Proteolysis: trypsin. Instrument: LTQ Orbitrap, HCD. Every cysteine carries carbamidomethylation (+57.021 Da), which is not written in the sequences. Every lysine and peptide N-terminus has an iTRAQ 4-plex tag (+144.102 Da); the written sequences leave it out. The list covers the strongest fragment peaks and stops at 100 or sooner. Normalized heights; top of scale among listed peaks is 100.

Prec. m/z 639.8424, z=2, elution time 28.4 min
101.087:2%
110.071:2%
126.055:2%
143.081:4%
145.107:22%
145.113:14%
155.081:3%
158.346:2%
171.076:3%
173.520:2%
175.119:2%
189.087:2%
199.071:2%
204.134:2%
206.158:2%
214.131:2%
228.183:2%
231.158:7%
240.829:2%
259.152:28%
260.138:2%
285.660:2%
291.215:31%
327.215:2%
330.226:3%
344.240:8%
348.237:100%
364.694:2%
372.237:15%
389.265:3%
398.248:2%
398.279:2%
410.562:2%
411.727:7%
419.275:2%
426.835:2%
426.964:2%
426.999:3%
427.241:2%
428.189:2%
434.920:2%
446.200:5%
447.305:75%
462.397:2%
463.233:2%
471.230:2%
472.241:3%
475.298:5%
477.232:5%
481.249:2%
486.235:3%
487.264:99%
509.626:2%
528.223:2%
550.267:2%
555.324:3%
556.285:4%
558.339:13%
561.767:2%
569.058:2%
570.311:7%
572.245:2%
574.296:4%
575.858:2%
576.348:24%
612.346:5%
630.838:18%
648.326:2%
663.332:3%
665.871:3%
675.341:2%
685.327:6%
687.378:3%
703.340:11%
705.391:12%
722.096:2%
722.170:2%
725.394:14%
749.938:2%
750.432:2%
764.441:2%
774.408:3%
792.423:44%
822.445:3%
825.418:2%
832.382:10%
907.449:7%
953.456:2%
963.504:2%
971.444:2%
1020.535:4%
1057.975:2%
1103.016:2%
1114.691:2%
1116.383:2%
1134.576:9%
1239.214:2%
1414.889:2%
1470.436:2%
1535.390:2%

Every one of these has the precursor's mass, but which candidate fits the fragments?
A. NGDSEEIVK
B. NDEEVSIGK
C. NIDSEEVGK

C
Matched ions (b and y): 4 for A, 4 for B and 14 for C.

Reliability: 0.99
Ions assigned: y(2) = 348.237, b(3) = 487.264, y(3) = 447.305, y(6) = 792.423, y(1) = 291.215, b(1) = 259.152, y(4) = 576.348, p-H2O(2+) = 630.838, b(2) = 372.237, y(4)-H2O = 558.339, y(5) = 705.391, b(5) = 703.340, b(6) = 832.382, a(2) = 344.240, y(7) = 907.449, a(1) = 231.158, b(5)-H2O = 685.327, b(4) = 574.296, y(8) = 1020.535, b(4)-H2O = 556.285, y(5)-H2O = 687.378, y(2)-H2O = 330.226, y(6)-H2O = 774.408, a(5) = 675.341, b(8)-NH3 = 971.444